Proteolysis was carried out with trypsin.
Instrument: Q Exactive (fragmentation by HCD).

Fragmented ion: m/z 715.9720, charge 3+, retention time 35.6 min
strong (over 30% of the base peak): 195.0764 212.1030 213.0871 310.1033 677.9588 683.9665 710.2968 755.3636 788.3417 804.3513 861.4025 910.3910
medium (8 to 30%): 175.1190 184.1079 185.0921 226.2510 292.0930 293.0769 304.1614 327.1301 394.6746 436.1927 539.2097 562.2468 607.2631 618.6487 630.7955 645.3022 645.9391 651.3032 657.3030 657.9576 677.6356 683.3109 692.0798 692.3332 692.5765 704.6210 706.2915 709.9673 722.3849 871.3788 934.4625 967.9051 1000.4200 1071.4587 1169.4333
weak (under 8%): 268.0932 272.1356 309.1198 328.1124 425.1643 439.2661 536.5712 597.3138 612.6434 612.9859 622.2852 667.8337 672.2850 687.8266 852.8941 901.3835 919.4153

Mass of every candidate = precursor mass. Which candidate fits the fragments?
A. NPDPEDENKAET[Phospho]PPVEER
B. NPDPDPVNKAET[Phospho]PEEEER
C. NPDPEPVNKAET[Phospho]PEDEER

B, that is, NPDPDPVNKAET[Phospho]PEEEER. Matched b and y fragment ions: 6 for A, 13 for B and 6 for C.

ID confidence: 0.99
Fragment annotation:
m/z 175.1190: y1
m/z 184.1079: a2
m/z 185.0921: internal PD-CO
m/z 195.0764: b2-NH3
m/z 212.1030: b2
m/z 213.0871: internal PD
m/z 304.1614: y2
m/z 309.1198: b3-H2O
m/z 310.1033: b3-NH3
m/z 327.1301: b3
m/z 328.1124: internal DPD
m/z 394.6746: y6++
m/z 425.1643: internal PDPD
m/z 436.1927: y7-H3PO4++
m/z 439.2661: internal PVNK
m/z 539.2097: b5
m/z 562.2468: y4
m/z 607.2631: y15+++
m/z 630.7955: b12-H3PO4++
m/z 657.3030: y11-H3PO4++
m/z 677.9588: y17+++
m/z 683.3109: parent-H3PO4+++
m/z 706.2915: y11++
m/z 709.9673: parent-H2O+++
m/z 710.2968: parent-NH3+++
m/z 755.3636: y13-H3PO4++
m/z 788.3417: y6
m/z 804.3513: y13++
m/z 861.4025: y15-H3PO4++
m/z 871.3788: y7-H3PO4
m/z 901.3835: y15-H2O++
m/z 910.3910: y15++
m/z 967.9051: y16++
m/z 1000.4200: y8-H3PO4
m/z 1071.4587: y9-H3PO4
m/z 1169.4333: y9